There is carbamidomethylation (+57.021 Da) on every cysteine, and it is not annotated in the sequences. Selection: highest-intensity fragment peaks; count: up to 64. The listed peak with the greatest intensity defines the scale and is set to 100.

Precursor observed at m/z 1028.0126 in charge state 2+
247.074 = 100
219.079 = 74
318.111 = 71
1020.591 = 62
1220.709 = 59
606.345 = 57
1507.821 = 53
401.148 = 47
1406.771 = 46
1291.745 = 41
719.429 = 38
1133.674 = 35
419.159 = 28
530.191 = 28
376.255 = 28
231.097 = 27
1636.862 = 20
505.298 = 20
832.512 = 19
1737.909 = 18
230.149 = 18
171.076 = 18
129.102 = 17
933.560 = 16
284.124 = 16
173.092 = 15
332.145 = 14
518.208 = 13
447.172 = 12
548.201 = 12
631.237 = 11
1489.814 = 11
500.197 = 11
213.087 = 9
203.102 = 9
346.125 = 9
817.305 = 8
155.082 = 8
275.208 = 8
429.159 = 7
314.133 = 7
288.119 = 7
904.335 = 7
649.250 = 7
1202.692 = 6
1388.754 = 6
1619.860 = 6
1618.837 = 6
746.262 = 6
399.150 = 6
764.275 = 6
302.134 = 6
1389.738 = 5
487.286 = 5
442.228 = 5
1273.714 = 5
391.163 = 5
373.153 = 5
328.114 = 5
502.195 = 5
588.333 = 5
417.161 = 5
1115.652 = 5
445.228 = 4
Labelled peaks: 129.102 = y1-H2O | 155.082 = AT-H2O internal | 173.092 = AT internal | 203.102 = TE-CO internal | 213.087 = TE-H2O internal | 219.079 = a2 | 230.149 = TK internal | 231.097 = TE internal | 247.074 = b2 | 275.208 = y2 | 284.124 = ATE-H2O internal | 288.119 = TDA internal | 302.134 = ATE internal | 314.133 = TET-H2O internal | 318.111 = b3 | 328.114 = ETD-H2O internal | 332.145 = TET internal | 346.125 = ETD internal | 376.255 = y3 | 391.163 = a4 | 401.148 = b4-H2O | 417.161 = ETDA internal | 419.159 = b4 | 445.228 = LTET internal | 447.172 = TETD internal | 487.286 = y4-H2O | 505.298 = y4 | 530.191 = b5-H2O | 548.201 = b5 | 588.333 = y5-H2O | 606.345 = y5 | 631.237 = b6-H2O | 649.250 = b6 | 719.429 = y6 | 746.262 = b7-H2O | 764.275 = b7 | 817.305 = b8-H2O | 832.512 = y7 | 904.335 = b9-H2O | 933.560 = y8 | 1020.591 = y9 | 1133.674 = y10 | 1202.692 = y11-H2O | 1220.709 = y11 | 1291.745 = y12 | 1388.754 = y13-H2O | 1389.738 = y13-NH3 | 1406.771 = y13 | 1489.814 = y14-H2O | 1507.821 = y14 | 1618.837 = y15-H2O | 1636.862 = y15 | 1737.909 = y16
ID: DMATETDASLSTLLTETKK - high
Calculated monoisotopic mass: 2054.0089 Da | Share of listed intensity explained: 93% | Bond coverage: 16 of 18 | From protein: Tudor and KH domain-containing protein (TDRKH, Q9Y2W6) | Residues: 511-529 | Protein's organism: Homo sapiens | Precursor neutral mass: 2054.011 Da | Residues whose order the peaks leave open: D1-M2

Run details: Species sampled: Homo sapiens. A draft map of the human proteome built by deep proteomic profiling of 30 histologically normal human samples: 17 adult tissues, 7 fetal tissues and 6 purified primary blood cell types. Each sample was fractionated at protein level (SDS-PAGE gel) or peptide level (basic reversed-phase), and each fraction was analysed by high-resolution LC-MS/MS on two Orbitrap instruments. The sample: clinical group: histologically normal; time: adult; material: testis; extract: basic reversed-phase peptide fractionation; method: basic reversed-phase fractionation, LTQ Orbitrap Elite; fraction: 08. For digestion, trypsin was used. Fragmentation | HCD.